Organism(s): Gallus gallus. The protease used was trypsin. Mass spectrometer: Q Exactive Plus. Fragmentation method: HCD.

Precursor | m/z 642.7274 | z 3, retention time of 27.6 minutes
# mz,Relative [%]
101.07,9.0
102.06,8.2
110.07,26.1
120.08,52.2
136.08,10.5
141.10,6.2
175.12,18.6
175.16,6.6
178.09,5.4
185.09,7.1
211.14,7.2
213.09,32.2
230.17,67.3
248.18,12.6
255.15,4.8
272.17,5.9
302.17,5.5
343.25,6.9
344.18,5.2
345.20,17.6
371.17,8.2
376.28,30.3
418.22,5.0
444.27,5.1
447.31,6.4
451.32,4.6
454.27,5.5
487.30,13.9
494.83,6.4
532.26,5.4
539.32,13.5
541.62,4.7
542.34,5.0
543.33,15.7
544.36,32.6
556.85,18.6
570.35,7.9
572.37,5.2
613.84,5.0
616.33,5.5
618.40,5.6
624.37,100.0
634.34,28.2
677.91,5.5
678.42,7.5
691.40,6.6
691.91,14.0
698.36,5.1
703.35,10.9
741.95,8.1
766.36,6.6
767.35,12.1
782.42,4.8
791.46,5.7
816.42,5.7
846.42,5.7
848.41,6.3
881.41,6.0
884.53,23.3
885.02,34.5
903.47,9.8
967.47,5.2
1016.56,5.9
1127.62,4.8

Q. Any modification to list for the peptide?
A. Reportable modification: yes; a TMT 6/10/11-plex tag on the N-terminus, a TMT 6/10/11-plex tag on K8 and a TMT 6/10/11-plex tag on K11.

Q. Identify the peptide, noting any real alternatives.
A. [+229.1629]-DVVTFFSK[+229.1629]PAK[+229.1629]
Assignment confidence: secure

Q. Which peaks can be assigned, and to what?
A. 120.08 [Imm-F], 230.17 [tag ion], 345.20 [b1], 376.28 [y1], 444.27 [b2], 447.31 [y2], 451.32 [y4²⁺], 494.83 [y5²⁺], 543.33 [b3], 544.36 [y3], 691.91 [b8²⁺], 741.95 [y9²⁺], 791.46 [b5]

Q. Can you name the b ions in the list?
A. b1, b2, b3, b5 and b8.

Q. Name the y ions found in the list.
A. y1, y2, y3, y4, y5 and y9.

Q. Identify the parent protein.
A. Integrin subunit alpha 4 (ITGA4, A0A1D5PKL9), residues 865 to 875 (not unique: other genes encoding it, 1).

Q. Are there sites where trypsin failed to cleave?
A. None were missed.